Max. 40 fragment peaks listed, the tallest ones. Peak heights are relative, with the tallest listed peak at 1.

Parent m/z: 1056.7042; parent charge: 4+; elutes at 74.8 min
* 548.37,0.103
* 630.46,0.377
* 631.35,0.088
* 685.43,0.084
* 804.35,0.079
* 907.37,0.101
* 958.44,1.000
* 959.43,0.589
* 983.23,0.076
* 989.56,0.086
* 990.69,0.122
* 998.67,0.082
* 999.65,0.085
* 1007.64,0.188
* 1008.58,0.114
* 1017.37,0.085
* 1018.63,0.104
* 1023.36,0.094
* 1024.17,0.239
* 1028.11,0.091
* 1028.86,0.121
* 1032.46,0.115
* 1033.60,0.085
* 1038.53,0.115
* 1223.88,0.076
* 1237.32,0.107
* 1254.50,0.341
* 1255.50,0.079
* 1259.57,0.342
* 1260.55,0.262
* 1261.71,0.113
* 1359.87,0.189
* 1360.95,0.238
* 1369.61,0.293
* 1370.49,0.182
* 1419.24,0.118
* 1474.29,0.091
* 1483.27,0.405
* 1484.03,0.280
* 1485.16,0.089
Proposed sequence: YGTELNQGDMKPPS[Phospho]YDSDEGNETEVQPQQNSQLMWK - long shot; YGTELNQGDMKPPSYDS[Phospho]DEGNETEVQPQQNSQLMWK - long shot; YGTELNQGDMKPPSY[Phospho]DSDEGNETEVQPQQNSQLMWK - long shot; Y[Phospho]GTELNQGDMKPPSYDSDEGNETEVQPQQNSQLMWK - long shot
The peaks do not settle the modification site.
Precursor neutral mass: 4222.788 Da
Ion assignments for the first candidate:
* 548.37,0.103 [?]
* 630.46,0.377 [y(10)²⁺]
* 631.35,0.088 [?]
* 685.43,0.084 [?]
* 804.35,0.079 [?]
* 907.37,0.101 [?]
* 958.44,1.000 [?]
* 959.43,0.589 [?]
* 983.23,0.076 [?]
* 989.56,0.086 [?]
* 990.69,0.122 [?]
* 998.67,0.082 [?]
* 999.65,0.085 [?]
* 1007.64,0.188 [?]
* 1008.58,0.114 [?]
* 1017.37,0.085 [?]
* 1018.63,0.104 [?]
* 1023.36,0.094 [?]
* 1024.17,0.239 [?]
* 1028.11,0.091 [?]
* 1028.86,0.121 [?]
* 1032.46,0.115 [precursor-H3PO4⁴⁺]
* 1033.60,0.085 [?]
* 1038.53,0.115 [?]
* 1223.88,0.076 [y(21)-NH3²⁺]
* 1237.32,0.107 [?]
* 1254.50,0.341 [b(22)²⁺]
* 1255.50,0.079 [?]
* 1259.57,0.342 [y(10)]
* 1260.55,0.262 [y(10)+i]
* 1261.71,0.113 [?]
* 1359.87,0.189 [?]
* 1360.95,0.238 [?]
* 1369.61,0.293 [b(24)²⁺ or y(11)-H2O]
* 1370.49,0.182 [?]
* 1419.24,0.118 [b(25)²⁺]
* 1474.29,0.091 [b(26)-H2O²⁺]
* 1483.27,0.405 [b(26)²⁺]
* 1484.03,0.280 [?]
* 1485.16,0.089 [?]

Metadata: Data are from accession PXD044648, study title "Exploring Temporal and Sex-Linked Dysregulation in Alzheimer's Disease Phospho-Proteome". The sample originates from Mus musculus. Conditions of this sample: material: hippocampus; time: 9 months of age; extract: TiO2-enriched phosphopeptides. The digestion used trypsin. Acquired on LTQ Orbitrap Elite with CID. Low-resolution MS/MS; allow 0.5 m/z on fragment masses.